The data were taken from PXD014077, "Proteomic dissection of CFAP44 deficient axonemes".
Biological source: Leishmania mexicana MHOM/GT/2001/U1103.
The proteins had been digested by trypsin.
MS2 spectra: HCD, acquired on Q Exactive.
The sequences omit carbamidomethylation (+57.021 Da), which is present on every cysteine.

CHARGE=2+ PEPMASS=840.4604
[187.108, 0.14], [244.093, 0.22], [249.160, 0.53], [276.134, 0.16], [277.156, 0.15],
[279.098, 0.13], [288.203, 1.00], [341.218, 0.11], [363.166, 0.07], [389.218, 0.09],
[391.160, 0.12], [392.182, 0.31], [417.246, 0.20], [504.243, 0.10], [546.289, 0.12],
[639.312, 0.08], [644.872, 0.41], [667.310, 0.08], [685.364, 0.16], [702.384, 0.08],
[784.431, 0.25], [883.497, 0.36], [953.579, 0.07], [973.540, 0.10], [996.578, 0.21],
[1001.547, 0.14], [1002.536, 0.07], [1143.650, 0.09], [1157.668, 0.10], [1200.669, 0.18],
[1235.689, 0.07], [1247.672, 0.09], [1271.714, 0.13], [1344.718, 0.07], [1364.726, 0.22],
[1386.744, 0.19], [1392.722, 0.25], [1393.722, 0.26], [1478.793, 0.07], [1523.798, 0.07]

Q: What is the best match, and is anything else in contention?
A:
#1 LYDAGFIVVREELR (99%)

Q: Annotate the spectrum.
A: int(DAG) = 244.093 | a2 = 249.160 | int(AGF) = 276.134 | b2 = 277.156 | int(YD) = 279.098 | y2 = 288.203 | int(AGFI) = 389.218 | int(DAGF) = 391.160 | b3 = 392.182 | y3 = 417.246 | y4 = 546.289 | a6 = 639.312 | y11²⁺ = 644.872 | b6 = 667.310 | y5-NH3 = 685.364 | y5 = 702.384 | y6-NH3 = 784.431 | y7-NH3 = 883.497 | y8-NH3 = 996.578 | y9-NH3 = 1143.650 | y10-NH3 = 1200.669 | y11-NH3 = 1271.714 | a12 = 1364.726 | y12-NH3 = 1386.744 | b12 = 1392.722 | b12 M+1 = 1393.722

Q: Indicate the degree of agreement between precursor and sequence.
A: Theoretical m/z 840.4594; mass error +1.2 ppm.

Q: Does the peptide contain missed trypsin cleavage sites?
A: No cut occurred after R10, so the count is 1.

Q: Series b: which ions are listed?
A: b2, b3, b6 and b12.